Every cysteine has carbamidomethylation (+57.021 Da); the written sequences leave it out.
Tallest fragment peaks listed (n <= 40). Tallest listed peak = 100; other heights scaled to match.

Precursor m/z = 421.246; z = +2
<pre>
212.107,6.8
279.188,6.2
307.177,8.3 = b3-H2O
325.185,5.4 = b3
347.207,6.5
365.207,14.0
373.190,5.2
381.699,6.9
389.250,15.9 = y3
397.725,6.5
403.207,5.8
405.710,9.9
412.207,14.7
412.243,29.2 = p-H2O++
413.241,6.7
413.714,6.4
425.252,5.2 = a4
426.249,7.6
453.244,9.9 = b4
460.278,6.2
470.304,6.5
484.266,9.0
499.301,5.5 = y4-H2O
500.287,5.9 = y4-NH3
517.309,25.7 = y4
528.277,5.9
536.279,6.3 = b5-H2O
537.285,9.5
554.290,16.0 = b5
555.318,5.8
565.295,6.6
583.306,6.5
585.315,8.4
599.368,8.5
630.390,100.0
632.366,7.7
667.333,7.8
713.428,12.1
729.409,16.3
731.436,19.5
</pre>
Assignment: LNPQTIR [0.80]
Precursor neutral mass: 840.477 Da

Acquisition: The sample was prepared from Flavobacterium sp. F52. Protease used: trypsin. Instrument: Orbitrap Fusion.